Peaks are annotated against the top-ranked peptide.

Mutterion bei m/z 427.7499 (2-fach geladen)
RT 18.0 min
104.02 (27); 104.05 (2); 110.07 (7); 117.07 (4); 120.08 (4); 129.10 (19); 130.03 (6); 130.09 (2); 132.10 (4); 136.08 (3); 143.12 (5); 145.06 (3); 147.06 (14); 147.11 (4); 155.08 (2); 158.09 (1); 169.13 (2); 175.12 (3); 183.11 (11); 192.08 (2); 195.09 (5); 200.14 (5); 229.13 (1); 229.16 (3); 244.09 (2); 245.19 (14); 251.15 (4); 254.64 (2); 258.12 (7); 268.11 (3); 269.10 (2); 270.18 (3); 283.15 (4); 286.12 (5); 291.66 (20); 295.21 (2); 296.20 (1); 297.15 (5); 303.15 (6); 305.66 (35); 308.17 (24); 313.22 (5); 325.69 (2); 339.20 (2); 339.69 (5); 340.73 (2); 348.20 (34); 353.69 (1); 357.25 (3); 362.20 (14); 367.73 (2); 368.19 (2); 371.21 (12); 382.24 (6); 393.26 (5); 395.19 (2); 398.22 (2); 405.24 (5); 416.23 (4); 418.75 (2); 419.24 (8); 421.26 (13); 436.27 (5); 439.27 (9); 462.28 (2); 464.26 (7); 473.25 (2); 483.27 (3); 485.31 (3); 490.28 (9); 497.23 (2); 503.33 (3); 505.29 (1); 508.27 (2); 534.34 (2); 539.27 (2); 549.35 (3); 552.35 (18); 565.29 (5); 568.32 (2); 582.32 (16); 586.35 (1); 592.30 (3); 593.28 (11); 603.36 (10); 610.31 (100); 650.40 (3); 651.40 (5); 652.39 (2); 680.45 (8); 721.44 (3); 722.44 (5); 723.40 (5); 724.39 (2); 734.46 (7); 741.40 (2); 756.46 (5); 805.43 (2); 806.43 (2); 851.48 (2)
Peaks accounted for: 132.10 [y1], 245.19 [y2], 382.24 [y3], 439.27 [y4], 552.35 [y5], 680.45 [y6], 340.73 [y6 2+], 303.15 [b2], 416.23 [b3], 473.25 [b4], 610.31 [b5], 305.66 [b5 2+], 723.40 [b6], 362.20 [b6 2+], 421.26 [y4-H2O], 286.12 [b2-NH3], 398.22 [b3-H2O], 592.30 [b5-H2O], 593.28 [b5-NH3], 297.15 [b5-NH3 2+], 353.69 [b6-NH3 2+], 147.06 [a1], 582.32 [a5], 418.75 [prec-H2O 2+], 419.24 [prec-NH3 2+], 195.09 [int GH], 251.15 [int HI], 308.17 [int LGH], 436.27 [int KLGH], 110.07 [immonium H]
Sequence: C(pam)KLGHIL (90%)
Mods: propionamide on C1
Molecular formula: C38H67N11O9S
Theoretical neutral mass: 853.4844 Da
Error: +1.0 ppm
Explained intensity: 52%
Bonds covered: 6 of 6
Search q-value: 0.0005
Observed mass: 853.485 Da
Residues the ladder does not order: none

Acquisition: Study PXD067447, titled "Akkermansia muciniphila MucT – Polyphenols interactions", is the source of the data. The specimen is from Akkermansia muciniphila ATCC BAA-835. Experimental condition: strain: MucT (ATCC BAA-835); material: cells; medium: basal medium; treatment: vehicle control; time: 12 h. Peptides were produced with trypsin as the protease. Note that the data were acquired on Orbitrap Exploris 480 with HCD fragmentation.